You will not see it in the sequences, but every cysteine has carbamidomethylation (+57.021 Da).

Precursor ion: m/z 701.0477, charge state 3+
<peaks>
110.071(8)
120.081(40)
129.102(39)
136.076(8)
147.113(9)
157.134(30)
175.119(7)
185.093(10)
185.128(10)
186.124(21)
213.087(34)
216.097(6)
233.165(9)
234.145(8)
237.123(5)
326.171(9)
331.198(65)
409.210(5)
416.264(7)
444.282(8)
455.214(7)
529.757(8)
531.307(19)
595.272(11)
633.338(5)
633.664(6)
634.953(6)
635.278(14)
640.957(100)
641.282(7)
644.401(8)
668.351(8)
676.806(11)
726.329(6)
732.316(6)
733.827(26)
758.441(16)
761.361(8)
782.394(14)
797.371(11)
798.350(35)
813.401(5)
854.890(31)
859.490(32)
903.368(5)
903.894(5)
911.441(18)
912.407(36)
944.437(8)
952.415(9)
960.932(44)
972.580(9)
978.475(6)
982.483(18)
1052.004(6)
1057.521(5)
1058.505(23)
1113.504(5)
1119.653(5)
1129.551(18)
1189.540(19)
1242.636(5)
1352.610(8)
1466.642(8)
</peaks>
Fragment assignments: 120.081 (imm(F)), 129.102 (y1-H2O), 147.113 (y1), 186.124 (b2), 234.145 (y2), 331.198 (y3), 409.210 (int(PPDV)), 444.282 (y4), 644.401 (y6), 758.441 (y7), 859.490 (y8), 911.441 (b9), 972.580 (y9), 982.483 (b10), 1129.551 (b11), 1242.636 (b12)
Putative peptide: GKPPDVSTEAFLTNLSIPSK [0.99]
Mods: none
Chemical formula: C94H153N23O31
Error: +5.2 ppm
Matched intensity: 32%
Bonds covered: 11 of 19
Protein: PHD finger protein 3 (Phf3, B2RQG2)
Position in protein: 1540-1559
Neutral mass: 2100.121 Da

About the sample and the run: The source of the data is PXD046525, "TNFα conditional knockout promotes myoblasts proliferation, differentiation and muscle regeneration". The specimen is from Mus musculus. Protease for the digest: trypsin. Which instrument and fragmentation? Orbitrap Exploris 480 and HCD.